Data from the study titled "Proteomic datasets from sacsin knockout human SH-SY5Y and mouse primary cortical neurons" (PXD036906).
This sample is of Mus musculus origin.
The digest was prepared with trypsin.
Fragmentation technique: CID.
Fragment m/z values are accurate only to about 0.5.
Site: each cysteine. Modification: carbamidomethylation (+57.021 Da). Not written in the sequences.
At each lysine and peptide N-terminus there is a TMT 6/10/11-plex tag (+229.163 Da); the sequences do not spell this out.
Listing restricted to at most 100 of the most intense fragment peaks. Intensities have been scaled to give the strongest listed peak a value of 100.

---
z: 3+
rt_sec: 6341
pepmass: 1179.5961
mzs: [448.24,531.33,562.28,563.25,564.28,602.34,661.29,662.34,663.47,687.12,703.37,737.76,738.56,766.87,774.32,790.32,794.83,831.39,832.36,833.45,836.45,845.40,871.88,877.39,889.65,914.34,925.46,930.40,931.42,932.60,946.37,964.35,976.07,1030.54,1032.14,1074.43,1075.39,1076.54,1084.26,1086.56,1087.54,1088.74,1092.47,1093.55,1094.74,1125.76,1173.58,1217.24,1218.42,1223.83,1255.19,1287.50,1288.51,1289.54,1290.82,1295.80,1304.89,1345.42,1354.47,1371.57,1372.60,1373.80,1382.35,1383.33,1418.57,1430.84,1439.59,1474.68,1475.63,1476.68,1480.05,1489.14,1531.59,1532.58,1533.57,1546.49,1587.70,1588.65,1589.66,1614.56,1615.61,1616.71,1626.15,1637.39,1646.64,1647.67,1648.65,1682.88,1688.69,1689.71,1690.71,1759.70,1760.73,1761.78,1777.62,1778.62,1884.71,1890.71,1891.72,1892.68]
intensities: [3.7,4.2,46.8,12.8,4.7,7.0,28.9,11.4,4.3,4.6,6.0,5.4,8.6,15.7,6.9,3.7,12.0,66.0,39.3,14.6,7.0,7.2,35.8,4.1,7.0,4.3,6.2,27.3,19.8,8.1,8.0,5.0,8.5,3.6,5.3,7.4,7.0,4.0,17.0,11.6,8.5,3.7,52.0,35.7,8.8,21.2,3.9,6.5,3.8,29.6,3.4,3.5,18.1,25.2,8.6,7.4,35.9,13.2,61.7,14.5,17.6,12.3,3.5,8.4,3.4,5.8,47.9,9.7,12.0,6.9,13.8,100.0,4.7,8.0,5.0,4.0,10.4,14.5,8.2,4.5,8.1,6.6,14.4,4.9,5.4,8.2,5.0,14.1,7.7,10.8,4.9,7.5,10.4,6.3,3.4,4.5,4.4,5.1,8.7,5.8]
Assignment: STLATSSSQPVWLTAMDCPTSGVVGLVNCLR
Est. probability: 99%
Mods: only the fixed ones
Formula: C148[13C]4H251N40[15N]O49S3
Error: -0.3 ppm
Explained intensity: 41%
Cleavages seen: 22 of 30
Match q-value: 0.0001
From protein: Fatty acid synthase (Fasn, P19096)
Residues: 1424-1454
Taxon: Mus musculus
Observed mass: 3535.766 Da
Fragment annotation: y3 at 448.24 | y4 at 562.28 | y5 at 661.29 | y6 at 774.32 | y7 at 831.39 | y8 at 930.40 | y10 at 1086.56 | y13 at 1371.57 | y14 at 1531.59 | y15 at 1646.64 | y16 at 1777.62 | y19^2 at 1032.14 | b3 at 531.33 | b4 at 602.34 | b5 at 703.37 | b6 at 790.32 | b7 at 877.39 | b8 at 964.35 | b9 at 1092.47 | b11 at 1288.51 | b12 at 1474.68 | b13 at 1587.70 | b14 at 1688.69 | y16-17 at 1760.73 | b15-18^2 at 871.88 | b8-18 or b16^2 at 946.37 | y4+i at 563.25 | y5+i at 662.34 | y7+i at 832.36 | y8+i at 931.42 | y10+i at 1087.54 | b9+i at 1093.55 | y16-17+i at 1761.78 | y16+i at 1778.62